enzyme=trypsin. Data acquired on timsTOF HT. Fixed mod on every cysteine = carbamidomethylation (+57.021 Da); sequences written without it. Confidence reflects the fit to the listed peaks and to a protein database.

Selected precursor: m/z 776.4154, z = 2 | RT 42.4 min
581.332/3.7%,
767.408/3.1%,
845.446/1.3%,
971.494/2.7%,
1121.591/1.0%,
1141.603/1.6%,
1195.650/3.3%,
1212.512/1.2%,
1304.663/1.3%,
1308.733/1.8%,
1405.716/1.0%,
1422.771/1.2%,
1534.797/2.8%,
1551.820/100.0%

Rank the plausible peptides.
ENLPFRVDLGYTK (very strong)

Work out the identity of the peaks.
  581.33 y5
  1195.65 y10
  1308.73 y11
  1422.77 y12
  971.49 b8
  1141.60 b10
  1304.66 b11
  1405.72 b12
  767.41 prec-H2O 2+
  1551.82 prec

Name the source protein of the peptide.
Penicillin-binding protein (D1632_10505, A0A3M7LD58), residues 198 to 210; number of other genes with the same peptide: 1.

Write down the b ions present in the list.
b8, b10, b11 and b12.

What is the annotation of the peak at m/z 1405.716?
Assignment for m/z 1405.716: b12, i.e. the first 12 residues (ENLPFRVDLGYT), charge 1+.

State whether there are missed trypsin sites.
The sequence shows 1: after R6.